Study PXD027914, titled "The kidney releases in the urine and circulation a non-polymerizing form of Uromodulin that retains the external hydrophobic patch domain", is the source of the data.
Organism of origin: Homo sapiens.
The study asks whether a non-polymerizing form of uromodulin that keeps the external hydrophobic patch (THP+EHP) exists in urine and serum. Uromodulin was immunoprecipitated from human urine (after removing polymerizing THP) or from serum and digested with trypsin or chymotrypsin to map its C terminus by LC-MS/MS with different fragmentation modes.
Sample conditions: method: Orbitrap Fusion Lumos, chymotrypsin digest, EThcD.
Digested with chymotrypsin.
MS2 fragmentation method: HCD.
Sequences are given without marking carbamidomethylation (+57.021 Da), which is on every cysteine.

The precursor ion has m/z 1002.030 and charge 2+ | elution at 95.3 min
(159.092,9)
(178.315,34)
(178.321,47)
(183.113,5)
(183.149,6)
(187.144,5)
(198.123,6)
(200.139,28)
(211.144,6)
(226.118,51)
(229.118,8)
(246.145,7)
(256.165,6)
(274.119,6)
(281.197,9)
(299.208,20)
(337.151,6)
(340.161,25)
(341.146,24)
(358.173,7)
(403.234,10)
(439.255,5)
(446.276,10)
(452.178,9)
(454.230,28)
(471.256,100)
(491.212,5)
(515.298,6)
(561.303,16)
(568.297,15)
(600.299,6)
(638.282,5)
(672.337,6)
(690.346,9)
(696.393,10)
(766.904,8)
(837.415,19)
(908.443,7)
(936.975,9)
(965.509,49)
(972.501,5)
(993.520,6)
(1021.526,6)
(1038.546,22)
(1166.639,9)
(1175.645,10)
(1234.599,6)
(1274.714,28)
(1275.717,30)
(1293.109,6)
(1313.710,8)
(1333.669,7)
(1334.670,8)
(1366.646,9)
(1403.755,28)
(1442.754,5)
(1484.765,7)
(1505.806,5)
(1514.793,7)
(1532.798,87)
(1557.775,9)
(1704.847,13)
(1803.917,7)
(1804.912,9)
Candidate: AKVFDEFKPLVEEPQNL (very strong)
Calculated monoisotopic mass: 2002.0411 Da
Bond coverage: 12 of 16
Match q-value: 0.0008
Source protein: Albumin (ALB, P02768)
Protein's organism: Homo sapiens
Measured neutral mass: 2002.045 Da
Residues the ladder does not order: A1-K2, P9-L10, P14-Q15, N16-L17
Fragment ions: b(2)-NH3 = 183.11, PL-CO internal = 183.15, PQ-CO internal = 198.12, b(2) = 200.14, PL internal = 211.14, PQ internal = 226.12, y(2)-NH3 = 229.12, y(2) = 246.15, b(3)-H2O = 281.20, b(3) = 299.21, PQN internal = 340.16, PLVE internal = 439.26, b(4) = 446.28, y(4)-NH3 = 454.23, y(4) = 471.26, VFDE internal = 491.21, b(5) = 561.30, PLVEE internal = 568.30, y(5) = 600.30, b(6)-H2O = 672.34, b(6) = 690.35, b(13)++ = 766.90, b(7) = 837.42, b(8) = 965.51, precursor-NH3++ = 993.52, y(9)-NH3 = 1021.53, y(9) = 1038.55, y(10) = 1166.64, b(10) = 1175.65, b(11) = 1274.71, b(11) iso1 = 1275.72, y(11) = 1313.71, b(12) = 1403.76, y(12) = 1442.75, b(13)-H2O = 1514.79, b(13) = 1532.80, y(13) = 1557.78, y(14) = 1704.85, y(15) = 1803.92, y(15) iso1 = 1804.91